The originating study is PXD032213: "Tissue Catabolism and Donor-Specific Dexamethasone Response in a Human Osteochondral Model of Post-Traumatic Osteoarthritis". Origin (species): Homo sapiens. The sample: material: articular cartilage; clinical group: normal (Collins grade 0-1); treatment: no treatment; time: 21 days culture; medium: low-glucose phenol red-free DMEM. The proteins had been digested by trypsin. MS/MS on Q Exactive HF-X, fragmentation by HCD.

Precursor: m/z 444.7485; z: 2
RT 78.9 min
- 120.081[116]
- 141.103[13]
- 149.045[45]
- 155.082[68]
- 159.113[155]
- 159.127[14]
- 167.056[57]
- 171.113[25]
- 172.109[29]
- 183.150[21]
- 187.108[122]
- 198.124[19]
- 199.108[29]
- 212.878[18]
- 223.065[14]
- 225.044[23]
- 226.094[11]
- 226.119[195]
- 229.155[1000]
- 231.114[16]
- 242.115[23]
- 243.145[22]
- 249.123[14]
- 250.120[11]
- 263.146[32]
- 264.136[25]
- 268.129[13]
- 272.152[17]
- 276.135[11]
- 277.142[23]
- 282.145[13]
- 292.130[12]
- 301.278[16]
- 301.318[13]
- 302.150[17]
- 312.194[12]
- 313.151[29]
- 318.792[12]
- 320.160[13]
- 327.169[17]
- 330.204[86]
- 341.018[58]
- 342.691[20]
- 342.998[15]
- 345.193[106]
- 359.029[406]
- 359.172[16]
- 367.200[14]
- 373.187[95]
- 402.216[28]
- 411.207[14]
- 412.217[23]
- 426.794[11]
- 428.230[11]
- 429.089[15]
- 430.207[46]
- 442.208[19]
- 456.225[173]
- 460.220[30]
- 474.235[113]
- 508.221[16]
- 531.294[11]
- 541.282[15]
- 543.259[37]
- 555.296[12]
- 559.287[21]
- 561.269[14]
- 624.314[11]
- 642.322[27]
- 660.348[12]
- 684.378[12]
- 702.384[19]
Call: VSPGAFTPL (fairly high)
Mods: none
Calculated mass: 887.4753 Da
Cleavages seen: 4 of 8
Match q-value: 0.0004
Peptide ends: one end was not made by the enzyme
Order not fixed by the main ion series: V1-S2, P3-A5, P8-L9
Annotated peaks: F immonium at 120.081, internal PG at 155.082, a(2) at 159.113, internal TP-CO at 171.113, b(2) at 187.108, internal TP at 199.108, internal PGA at 226.119, y(2) at 229.155, internal FT-H2O at 231.114, internal SPG at 242.115, internal FT at 249.123, internal GAF at 276.135, internal AFT-H2O at 302.150, y(3)-H2O at 312.194, internal SPGA at 313.151, internal AFT at 320.160, y(3) at 330.204, internal PGAF at 373.187, b(5) at 412.217, internal PGAFT at 474.235, a(6) at 531.294, b(6)-H2O at 541.282, b(6) at 559.287, b(7)-H2O at 642.322, b(7) at 660.348, y(7)-H2O at 684.378, y(7) at 702.384